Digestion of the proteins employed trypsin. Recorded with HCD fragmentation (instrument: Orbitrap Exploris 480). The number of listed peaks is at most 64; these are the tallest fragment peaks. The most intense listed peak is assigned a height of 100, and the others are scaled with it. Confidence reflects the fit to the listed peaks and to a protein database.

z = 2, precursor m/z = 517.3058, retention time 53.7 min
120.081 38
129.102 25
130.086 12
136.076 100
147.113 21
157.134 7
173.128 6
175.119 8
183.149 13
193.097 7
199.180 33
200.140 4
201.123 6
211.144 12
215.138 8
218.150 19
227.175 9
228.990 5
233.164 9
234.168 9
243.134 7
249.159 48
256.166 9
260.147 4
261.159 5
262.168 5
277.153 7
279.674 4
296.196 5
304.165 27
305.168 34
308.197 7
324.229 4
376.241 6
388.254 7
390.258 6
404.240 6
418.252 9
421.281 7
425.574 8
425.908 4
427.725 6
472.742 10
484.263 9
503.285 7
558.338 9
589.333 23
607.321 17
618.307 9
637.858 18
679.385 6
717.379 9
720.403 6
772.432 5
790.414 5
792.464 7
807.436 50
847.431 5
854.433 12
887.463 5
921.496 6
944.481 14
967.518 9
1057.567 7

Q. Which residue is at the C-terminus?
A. R, that is, arginine.

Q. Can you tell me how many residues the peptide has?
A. It contains 9 residues.

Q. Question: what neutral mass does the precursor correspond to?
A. 1032.597 Da, obtained as 2 × (m/z − 1.00728).

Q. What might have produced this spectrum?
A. LISIGFVER
Certainty: 99%

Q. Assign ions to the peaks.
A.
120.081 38 immonium F
129.102 25 unassigned
130.086 12 unassigned
136.076 100 unassigned
147.113 21 unassigned
157.134 7 unassigned
173.128 6 unassigned
175.119 8 y1
183.149 13 unassigned
193.097 7 unassigned
199.180 33 a2
200.140 4 unassigned
201.123 6 unassigned
211.144 12 unassigned
215.138 8 unassigned
218.150 19 unassigned
227.175 9 b2
228.990 5 unassigned
233.164 9 unassigned
234.168 9 unassigned
243.134 7 unassigned
249.159 48 unassigned
256.166 9 unassigned
260.147 4 unassigned
261.159 5 unassigned
262.168 5 unassigned
277.153 7 unassigned
279.674 4 unassigned
296.196 5 b3-H2O
304.165 27 GFV internal
305.168 34 unassigned
308.197 7 unassigned
324.229 4 unassigned
376.241 6 unassigned
388.254 7 unassigned
390.258 6 unassigned
404.240 6 unassigned
418.252 9 unassigned
421.281 7 unassigned
425.574 8 unassigned
425.908 4 unassigned
427.725 6 unassigned
472.742 10 unassigned
484.263 9 unassigned
503.285 7 unassigned
558.338 9 unassigned
589.333 23 unassigned
607.321 17 y5
618.307 9 unassigned
637.858 18 unassigned
679.385 6 unassigned
717.379 9 unassigned
720.403 6 y6
772.432 5 unassigned
790.414 5 y7-NH3
792.464 7 unassigned
807.436 50 y7
847.431 5 unassigned
854.433 12 unassigned
887.463 5 unassigned
921.496 6 unassigned
944.481 14 unassigned
967.518 9 unassigned
1057.567 7 unassigned

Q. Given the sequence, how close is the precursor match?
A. The calculated m/z equals 517.3057; accordingly, the error equals +0.3 ppm.